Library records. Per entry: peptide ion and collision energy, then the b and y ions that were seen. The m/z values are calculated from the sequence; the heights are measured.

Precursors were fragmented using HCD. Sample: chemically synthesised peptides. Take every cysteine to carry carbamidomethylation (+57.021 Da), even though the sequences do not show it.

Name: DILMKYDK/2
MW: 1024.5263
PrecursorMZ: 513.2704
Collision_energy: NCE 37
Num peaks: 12
147.113 33 y1
229.118 77 b2
262.140 35 y2
342.202 19 b3
342.673 4 y5 2+
399.215 15 y6 2+
425.203 100 y3
455.757 2 y7 2+
553.298 61 y4
684.339 78 y5
764.401 3 b6
797.423 87 y6

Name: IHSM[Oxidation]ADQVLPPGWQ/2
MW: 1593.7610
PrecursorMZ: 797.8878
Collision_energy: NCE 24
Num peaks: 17
147.076 9 y1
251.150 1 b2
333.156 2 y2
449.708 1 b8 2+
487.230 6 y4
506.250 2 b9 2+
554.776 1 b10 2+
556.255 1 b5
584.283 100 y5
671.282 2 b6
697.367 5 y6
724.853 5 b13 2+
898.409 11 b8
1011.493 65 b9
1108.546 3 b10
1262.620 2 b12
1448.699 1 b13

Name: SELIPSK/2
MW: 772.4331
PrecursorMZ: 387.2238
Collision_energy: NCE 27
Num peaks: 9
147.113 6 y1
217.082 40 b2
234.145 8 y2
330.166 13 b3
331.198 100 y3
443.250 1 b4
444.282 16 y4
557.366 26 y5
686.408 3 y6

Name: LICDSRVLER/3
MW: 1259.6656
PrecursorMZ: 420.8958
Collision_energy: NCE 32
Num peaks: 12
175.119 32 y1
227.175 4 b2
304.162 3 y2
336.711 1 y5 2+
380.227 73 y6 2+
387.206 1 b3
417.246 5 y3
437.741 7 y7 2+
516.314 7 y4
517.756 100 y8 2+
574.298 45 y9 2+
844.435 1 b7